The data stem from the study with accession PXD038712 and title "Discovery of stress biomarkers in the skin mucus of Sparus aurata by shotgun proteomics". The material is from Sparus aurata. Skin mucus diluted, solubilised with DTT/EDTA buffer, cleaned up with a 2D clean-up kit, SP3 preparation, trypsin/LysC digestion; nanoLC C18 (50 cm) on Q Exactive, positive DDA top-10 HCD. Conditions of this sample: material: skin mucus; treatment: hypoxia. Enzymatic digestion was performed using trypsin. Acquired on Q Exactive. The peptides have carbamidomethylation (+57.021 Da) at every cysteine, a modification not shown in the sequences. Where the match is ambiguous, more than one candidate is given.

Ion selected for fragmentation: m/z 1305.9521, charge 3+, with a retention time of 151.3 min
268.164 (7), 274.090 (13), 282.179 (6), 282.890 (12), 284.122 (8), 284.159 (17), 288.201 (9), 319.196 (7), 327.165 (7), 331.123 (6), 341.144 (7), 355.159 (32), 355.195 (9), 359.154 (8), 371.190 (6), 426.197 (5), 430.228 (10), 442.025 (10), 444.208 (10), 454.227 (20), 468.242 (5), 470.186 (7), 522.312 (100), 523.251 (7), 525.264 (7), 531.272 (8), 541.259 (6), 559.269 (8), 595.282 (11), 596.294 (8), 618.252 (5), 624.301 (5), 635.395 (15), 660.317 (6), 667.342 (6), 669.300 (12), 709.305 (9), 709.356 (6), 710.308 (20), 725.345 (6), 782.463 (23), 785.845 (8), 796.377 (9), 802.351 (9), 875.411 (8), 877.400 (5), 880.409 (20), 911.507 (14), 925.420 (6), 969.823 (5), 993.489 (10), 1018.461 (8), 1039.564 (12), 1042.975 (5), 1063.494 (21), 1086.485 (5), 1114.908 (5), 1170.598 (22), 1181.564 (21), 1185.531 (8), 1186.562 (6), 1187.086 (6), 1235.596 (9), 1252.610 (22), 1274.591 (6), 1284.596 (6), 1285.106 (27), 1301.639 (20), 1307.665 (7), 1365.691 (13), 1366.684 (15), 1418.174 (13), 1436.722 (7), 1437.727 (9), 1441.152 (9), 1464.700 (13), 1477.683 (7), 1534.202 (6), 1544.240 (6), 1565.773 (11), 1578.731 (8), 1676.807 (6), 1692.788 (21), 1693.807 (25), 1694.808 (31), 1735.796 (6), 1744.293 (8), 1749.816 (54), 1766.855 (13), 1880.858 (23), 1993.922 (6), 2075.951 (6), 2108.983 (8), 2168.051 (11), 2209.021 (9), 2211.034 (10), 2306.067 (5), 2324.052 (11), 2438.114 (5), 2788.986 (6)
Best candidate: STLQNTTTEGMQTTLNTNLMGPMYM(ox)TQEFLPHLR
ID confidence: very weak, 25%
Lower-ranked matches: STLQNTTTEGMQTTLNTNLMGPM(ox)YMTQEFLPHLR - very weak, 15%; STLQNTTTEGMQTTLNTNLM(ox)GPMYMTQEFLPHLR - very weak, 10%; STLQNTTTEGM(ox)QTTLNTNLMGPMYMTQEFLPHLR - very weak, 5%
Measured neutral mass: 3914.834 Da
Peak identities under the best match: 288.20 = y2, 522.31 = y4, 635.40 = y5, 782.46 = y6, 911.51 = y7, 1039.56 = y8, 430.23 = b4, 925.42 = y15-NH3(2+), 284.16 = b3-H2O